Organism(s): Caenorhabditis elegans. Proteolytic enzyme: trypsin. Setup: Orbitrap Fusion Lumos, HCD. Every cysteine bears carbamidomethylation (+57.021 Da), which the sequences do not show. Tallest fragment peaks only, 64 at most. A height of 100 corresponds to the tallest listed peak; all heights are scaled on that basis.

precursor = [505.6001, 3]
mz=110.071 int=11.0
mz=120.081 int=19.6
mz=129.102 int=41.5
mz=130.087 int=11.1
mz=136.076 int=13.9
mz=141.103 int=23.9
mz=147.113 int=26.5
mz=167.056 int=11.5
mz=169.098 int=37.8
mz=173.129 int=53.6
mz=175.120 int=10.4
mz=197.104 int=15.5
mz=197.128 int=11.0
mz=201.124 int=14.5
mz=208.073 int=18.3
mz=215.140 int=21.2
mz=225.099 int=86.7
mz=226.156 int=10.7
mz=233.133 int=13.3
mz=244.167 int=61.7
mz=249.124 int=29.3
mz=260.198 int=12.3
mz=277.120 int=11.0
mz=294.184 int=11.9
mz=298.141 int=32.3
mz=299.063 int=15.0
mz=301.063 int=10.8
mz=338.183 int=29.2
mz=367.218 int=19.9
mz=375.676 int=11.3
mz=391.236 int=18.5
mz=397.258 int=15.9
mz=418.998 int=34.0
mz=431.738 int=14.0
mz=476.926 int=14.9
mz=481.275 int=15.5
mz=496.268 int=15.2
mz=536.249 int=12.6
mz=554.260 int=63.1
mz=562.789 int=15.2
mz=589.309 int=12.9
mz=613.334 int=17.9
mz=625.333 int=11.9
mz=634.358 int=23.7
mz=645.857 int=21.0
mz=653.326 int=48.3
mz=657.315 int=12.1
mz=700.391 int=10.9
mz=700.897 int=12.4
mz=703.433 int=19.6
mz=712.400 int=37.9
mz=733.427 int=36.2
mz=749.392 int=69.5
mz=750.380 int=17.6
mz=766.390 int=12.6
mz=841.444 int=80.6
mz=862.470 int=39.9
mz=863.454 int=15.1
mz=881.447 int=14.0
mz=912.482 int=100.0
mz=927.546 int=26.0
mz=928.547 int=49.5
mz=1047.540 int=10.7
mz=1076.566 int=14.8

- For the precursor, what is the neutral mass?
  1513.778 Da. Working: subtract the proton mass 1.00728 from the m/z, then multiply by 3.

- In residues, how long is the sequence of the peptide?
  Residues: 13.

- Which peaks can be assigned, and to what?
  immonium H at 110.071, immonium F at 120.081, y1-H2O at 129.102, y1-NH3 at 130.087, y1 at 147.113, a2 at 197.104, LT-H2O internal at 197.128, LT internal at 215.140, b2 at 225.099, y2-H2O at 226.156, y2 at 244.167, b3 at 338.183, y3 at 391.236, y7++ at 431.738, y8++ at 481.275, b9-H2O++ at 496.268, b5-H2O at 536.249, b5 at 554.260, b10++ at 562.789, y10++ at 589.309, a6 at 625.333, y5 at 634.358, y11++ at 645.857, b6 at 653.326, y6 at 749.392, y7 at 862.470, b8 at 881.447, y9 at 1076.566

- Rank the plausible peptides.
  SHLTDVLDKDFPK (confidence 99%)

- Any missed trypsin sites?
  After K9; 1 in total.

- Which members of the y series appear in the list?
  y1, y2, y3, y5, y6, y7, y8, y9, y10 and y11.

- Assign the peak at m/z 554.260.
  The ion at m/z 554.260 is b5, corresponding to the first 5 residues (SHLTD), charge 1+.